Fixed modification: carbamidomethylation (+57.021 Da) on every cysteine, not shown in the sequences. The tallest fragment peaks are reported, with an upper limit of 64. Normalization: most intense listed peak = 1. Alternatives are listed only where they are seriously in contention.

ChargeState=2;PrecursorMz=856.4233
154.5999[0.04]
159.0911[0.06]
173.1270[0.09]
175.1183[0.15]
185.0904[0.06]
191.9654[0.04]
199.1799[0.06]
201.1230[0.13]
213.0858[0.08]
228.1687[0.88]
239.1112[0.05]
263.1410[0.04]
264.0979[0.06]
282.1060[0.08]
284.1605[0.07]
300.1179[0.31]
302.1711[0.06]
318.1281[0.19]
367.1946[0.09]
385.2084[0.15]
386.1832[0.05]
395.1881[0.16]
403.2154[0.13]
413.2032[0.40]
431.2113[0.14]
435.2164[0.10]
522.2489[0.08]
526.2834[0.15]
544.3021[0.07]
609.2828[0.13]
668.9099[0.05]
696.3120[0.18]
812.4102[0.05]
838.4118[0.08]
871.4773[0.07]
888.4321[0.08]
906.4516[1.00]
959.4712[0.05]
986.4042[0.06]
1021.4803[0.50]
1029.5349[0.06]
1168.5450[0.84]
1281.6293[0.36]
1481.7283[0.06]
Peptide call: ETSLLFDPLSSSSSNK (99%)
Formula: C73H118N18O29
Theoretical neutral mass: 1710.8312 Da
Matched intensity: 70%
Backbone bonds with an ion: 10 of 15
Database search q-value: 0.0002
Residues whose order the peaks leave open: E1-T2, P8-L9, S13-K16
Assignments: [(906.4516, "y9"), (1168.5450, "y11"), (1021.4803, "y10"), (413.2032, "b4-H2O"), (1281.6293, "y12"), (300.1179, "b3-H2O"), (318.1281, "b3"), (696.3120, "y7"), (385.2084, "internal PLSS"), (526.2834, "b5-H2O"), (431.2113, "b4"), (201.1230, "internal SL"), (609.2828, "y6"), (403.2154, "a4"), (435.2164, "y4"), (173.1270, "internal SL-CO"), (888.4321, "y9-H2O"), (213.0858, "b2-H2O"), (522.2489, "y5"), (544.3021, "b5"), (284.1605, "internal TSL-H2O"), (302.1711, "internal TSL"), (1481.7283, "y14")]

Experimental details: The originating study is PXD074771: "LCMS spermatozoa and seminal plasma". The biological material was derived from Equus caballus. Conditions of this sample: material: spermatozoa (semen pellet). Proteins were digested with trypsin. Mass spectrometer: Q Exactive HF. Fragmentation method: HCD.